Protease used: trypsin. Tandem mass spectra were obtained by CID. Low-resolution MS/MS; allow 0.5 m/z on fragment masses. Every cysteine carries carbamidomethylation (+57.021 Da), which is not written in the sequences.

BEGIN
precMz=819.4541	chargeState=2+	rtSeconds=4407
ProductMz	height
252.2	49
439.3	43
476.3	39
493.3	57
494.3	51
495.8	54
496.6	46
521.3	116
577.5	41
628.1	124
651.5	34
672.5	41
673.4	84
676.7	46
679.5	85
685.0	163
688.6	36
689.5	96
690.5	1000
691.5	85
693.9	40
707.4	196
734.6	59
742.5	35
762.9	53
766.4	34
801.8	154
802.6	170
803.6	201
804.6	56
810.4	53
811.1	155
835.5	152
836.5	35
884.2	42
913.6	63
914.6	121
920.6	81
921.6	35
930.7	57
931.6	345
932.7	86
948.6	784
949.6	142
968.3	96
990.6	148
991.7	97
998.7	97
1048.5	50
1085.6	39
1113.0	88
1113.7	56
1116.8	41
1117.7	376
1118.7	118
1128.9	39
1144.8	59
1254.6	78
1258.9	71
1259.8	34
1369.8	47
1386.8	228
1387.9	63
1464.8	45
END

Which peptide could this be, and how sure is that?
LGVNHWQIPVNQPK(+8) - 0.99

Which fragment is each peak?
y4-H2O = 476.3, a5 = 493.3, y4 = 494.3, b5 = 521.3, y10²⁺ = 628.1, y6-H2O = 672.5, y6-NH3 = 673.4, a6 = 679.5, y11²⁺ or b12-H2O²⁺ = 685.0, b6-H2O = 689.5, y6 = 690.5, y6 iso1 = 691.5, b6 = 707.4, y12²⁺ = 734.6, y13²⁺ = 762.9, y7 = 803.6, y7 iso1 = 804.6, b7 = 835.5, b7 iso1 = 836.5, y8-H2O = 913.6, y8-NH3 = 914.6, y8 = 931.6, y8 iso1 = 932.7, b8 = 948.6, b8 iso1 = 949.6, y9 = 1117.7, y9 iso1 = 1118.7, b10 = 1144.8, y10 = 1254.6, b12-NH3 = 1369.8, b12 = 1386.8, b12 iso1 = 1387.9

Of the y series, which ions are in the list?
y4, y6, y7, y8, y9, y10, y12 and y13.

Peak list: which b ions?
b5, b6, b7, b8, b10 and b12.